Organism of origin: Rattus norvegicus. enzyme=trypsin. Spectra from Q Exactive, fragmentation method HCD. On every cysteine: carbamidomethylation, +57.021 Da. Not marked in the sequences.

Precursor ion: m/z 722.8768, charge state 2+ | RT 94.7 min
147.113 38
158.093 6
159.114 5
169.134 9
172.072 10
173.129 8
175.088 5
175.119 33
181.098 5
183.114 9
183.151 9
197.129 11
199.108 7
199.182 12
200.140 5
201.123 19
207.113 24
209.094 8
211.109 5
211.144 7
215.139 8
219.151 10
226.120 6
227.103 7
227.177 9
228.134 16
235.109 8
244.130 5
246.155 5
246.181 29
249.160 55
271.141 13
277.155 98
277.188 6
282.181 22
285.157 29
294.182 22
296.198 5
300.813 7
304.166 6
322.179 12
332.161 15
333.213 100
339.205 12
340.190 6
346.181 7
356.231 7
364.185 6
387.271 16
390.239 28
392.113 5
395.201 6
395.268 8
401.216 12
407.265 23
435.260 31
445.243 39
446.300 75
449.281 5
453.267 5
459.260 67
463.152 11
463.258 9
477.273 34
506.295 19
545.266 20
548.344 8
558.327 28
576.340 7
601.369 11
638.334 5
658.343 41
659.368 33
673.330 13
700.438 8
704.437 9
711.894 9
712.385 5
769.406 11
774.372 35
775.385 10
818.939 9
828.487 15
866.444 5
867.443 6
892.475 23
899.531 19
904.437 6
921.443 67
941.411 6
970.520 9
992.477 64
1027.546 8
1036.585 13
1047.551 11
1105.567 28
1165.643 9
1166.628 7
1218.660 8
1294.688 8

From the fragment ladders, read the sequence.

At charge 2+, a precursor m/z of 722.8768 gives a neutral mass of 1443.739 Da.

y series from the C-terminal end, starting value H2O + H+ (19.018):
y1 175.119: +156.101 = R
y2 304.166: +129.047 = E
y3 401.216: +97.050 = P
y5 545.266: +144.050 = a gap consistent with G + S
y6 673.330: +128.064 = Q
y7 774.372: +101.042 = T
y8 921.443: +147.071 = F
y9 992.477: +71.034 = A
y10 1105.567: +113.090 = L/I
y11 1218.660: +113.093 = L/I
Between the last y ion and the whole peptide (MH+): 226.09 = a gap consistent with E + P

From a start of one proton (1.007), the b ions read from the N-terminal end:
b2 227.103: +226.096 = a gap consistent with E + P
b3 340.190: +113.087 = L/I
b4 453.267: +113.077 = L/I

Sequence with mass gaps: {226.096}LLAFTQ{144.050}PER. L is written for L/I.

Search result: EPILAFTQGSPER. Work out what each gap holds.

226.096 Da is EP, whose residues add up to 226.095.
144.050 Da is GS, whose residues add up to 144.053.
The whole peptide comes to 1443.736 Da, against 1443.739 measured.

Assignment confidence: confident
Fragment matches:
158.093  y1-NH3
175.119  y1
199.108  a2
209.094  b2-H2O
227.103  b2
304.166  y2
322.179  b3-H2O
340.190  b3
395.268  internal PILA
401.216  y3
435.260  b4-H2O
453.267  b4
506.295  b5-H2O
545.266  y5
658.343  y12^2
673.330  y6
774.372  y7
921.443  y8
992.477  y9
1105.567  y10
1218.660  y11